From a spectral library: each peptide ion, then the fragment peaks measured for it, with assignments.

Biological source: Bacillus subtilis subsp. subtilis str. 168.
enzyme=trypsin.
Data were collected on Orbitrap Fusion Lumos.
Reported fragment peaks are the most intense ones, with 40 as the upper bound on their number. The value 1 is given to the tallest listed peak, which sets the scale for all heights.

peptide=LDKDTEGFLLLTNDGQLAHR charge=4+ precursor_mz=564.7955
#1 1132.590 = 0.12 (b10)
#2 1020.509 = 0.16 (b9 M+1)
#3 1019.505 = 0.15 (b9)
#4 1011.497 = 0.09 (y9)
#5 911.454 = 0.09 (y8 M+1)
#6 910.451 = 0.08 (y8)
#7 906.421 = 0.47 (b8)
#8 796.407 = 0.11 (y7)
#9 759.354 = 0.16 (b7)
#10 708.896 = 0.09
#11 702.330 = 0.07 (b6)
#12 681.379 = 0.13 (y6)
#13 676.689 = 0.07 (y18³⁺)
#14 675.879 = 0.36 (y12²⁺)
#15 623.844 = 0.08
#16 619.337 = 0.93 (y11²⁺)
#17 610.332 = 0.08 (y11-H2O²⁺)
#18 566.798 = 0.15 (b10²⁺)
#19 562.795 = 1.00 (y10²⁺)
#20 561.046 = 0.07
#21 559.304 = 0.09
#22 553.788 = 0.08 (y10-H2O²⁺)
#23 510.256 = 0.25 (b9²⁺)
#24 506.252 = 0.80 (y9²⁺)
#25 497.248 = 0.09 (y9-H2O²⁺)
#26 496.259 = 0.12
#27 455.728 = 0.18 (y8²⁺)
#28 453.714 = 0.12 (b8²⁺)
#29 450.919 = 0.07 (y12³⁺)
#30 439.717 = 0.17
#31 413.561 = 0.08 (y11³⁺ M+1)
#32 413.226 = 0.07 (y11³⁺)
#33 407.223 = 0.09
#34 383.215 = 0.14 (y3)
#35 331.125 = 0.09 (TND internal)
#36 227.175 = 0.15 (LL internal)
#37 201.123 = 0.08 (a2)
#38 199.180 = 0.29 (LL-CO internal)
#39 178.281 = 0.53
#40 120.081 = 0.23 (immonium F)
Chance of being right: 0.99